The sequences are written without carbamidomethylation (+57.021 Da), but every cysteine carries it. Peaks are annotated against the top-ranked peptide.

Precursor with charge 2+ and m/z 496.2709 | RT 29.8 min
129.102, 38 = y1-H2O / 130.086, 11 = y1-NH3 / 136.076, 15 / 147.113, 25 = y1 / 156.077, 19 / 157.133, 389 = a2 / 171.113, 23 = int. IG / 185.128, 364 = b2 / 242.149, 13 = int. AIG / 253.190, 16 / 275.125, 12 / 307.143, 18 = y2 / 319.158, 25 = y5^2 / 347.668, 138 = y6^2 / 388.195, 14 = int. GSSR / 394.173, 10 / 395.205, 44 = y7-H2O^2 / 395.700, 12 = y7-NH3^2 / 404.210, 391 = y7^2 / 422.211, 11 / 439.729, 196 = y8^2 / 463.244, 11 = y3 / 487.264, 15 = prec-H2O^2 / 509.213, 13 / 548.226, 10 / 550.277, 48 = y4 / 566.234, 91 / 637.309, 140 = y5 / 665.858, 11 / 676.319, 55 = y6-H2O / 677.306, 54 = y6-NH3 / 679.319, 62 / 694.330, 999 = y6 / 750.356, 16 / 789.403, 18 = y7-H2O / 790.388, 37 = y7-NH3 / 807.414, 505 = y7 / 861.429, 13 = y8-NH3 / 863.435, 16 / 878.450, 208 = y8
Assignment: LAIGSSRCK [99%]
Chemical formula: C40H74N14O13S
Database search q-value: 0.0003
Observed mass: 990.527 Da
Cleavage: one end was not made by the enzyme
Residues whose order the peaks leave open: none

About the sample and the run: Cleavage enzyme: trypsin. Fragmentation: HCD; instrument: Orbitrap Exploris 480.